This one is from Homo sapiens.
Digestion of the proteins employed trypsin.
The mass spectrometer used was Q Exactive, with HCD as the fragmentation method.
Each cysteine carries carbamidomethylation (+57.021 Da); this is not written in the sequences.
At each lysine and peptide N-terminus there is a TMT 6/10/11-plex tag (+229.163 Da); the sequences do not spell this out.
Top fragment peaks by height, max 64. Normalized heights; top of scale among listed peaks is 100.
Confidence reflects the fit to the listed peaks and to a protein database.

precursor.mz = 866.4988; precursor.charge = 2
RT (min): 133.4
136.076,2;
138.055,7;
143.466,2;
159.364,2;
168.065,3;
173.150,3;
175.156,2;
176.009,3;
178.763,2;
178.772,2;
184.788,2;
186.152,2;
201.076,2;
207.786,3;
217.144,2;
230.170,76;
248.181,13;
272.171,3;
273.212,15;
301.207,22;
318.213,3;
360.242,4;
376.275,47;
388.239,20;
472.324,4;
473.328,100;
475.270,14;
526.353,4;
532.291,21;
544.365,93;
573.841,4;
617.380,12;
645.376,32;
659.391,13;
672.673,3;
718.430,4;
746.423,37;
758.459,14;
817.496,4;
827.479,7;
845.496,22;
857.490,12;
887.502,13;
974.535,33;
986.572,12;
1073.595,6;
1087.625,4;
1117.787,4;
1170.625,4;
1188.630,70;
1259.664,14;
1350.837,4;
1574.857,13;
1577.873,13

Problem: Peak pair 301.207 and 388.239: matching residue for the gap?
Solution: A residue mass of 87.032, that of serine (S), matches the observed gap of 87.032.

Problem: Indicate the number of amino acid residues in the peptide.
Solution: It has 13 residues.

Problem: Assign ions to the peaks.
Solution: intact tag at 230.170, a1 at 273.212, b1 at 301.207, a2 at 360.242, y1 at 376.275, b2 at 388.239, y2 at 473.328, b3 at 475.270, y3-H2O at 526.353, b4 at 532.291, y3 at 544.365, a5 at 617.380, b5 at 645.376, y4 at 659.391, a6 at 718.430, b6 at 746.423, y5 at 758.459, a7 at 817.496, b7-H2O at 827.479, b7 at 845.496, p-H2O^2+ at 857.490, y6 at 887.502, b8 at 974.535, y7 at 986.572, b9 at 1073.595, y8 at 1087.625, b10-H2O at 1170.625, b10 at 1188.630, b11 at 1259.664

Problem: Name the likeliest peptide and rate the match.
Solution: ASSGLTVEVDAPK (confident)